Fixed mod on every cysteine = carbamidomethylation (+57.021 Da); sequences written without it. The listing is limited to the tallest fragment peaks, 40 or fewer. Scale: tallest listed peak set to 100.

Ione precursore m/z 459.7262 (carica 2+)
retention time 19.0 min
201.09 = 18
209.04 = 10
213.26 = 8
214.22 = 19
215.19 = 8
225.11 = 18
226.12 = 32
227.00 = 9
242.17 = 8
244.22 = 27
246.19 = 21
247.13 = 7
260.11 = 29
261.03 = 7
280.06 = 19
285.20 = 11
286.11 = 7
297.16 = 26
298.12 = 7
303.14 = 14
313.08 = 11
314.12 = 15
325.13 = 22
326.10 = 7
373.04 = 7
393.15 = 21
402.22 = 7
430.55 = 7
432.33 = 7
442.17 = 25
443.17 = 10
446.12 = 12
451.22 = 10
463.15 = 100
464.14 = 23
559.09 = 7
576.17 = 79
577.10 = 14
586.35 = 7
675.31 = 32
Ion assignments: y2 +QR at 303.14, y3 +C at 463.15, y4 +I at 576.17, y5 +V at 675.31, y2-H2O at 285.20, y3-NH3 at 446.12, b2-H2O at 226.12, b3-H2O at 325.13, y3 iso1 at 464.14, y4 iso1 at 577.10
Candidate: ENVICQR
Assignment confidence: 99%
Modifications: only the fixed ones; Elemental formula: C36H63N13O13S; Precursor error: -1.1 ppm; Explained intensity: 46%; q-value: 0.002; Precursor neutral mass: 917.438 Da

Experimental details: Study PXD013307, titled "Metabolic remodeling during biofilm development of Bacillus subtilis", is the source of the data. This one is from Bacillus subtilis subsp. subtilis NCIB 3610 = ATCC 6051 = DSM 10. Conditions of this sample: strain: NCIB 3610; material: pellicle biofilm cells; time: 32 h. Protease used: trypsin. Fragmentation by HCD. Low-resolution MS/MS; allow 0.5 m/z on fragment masses.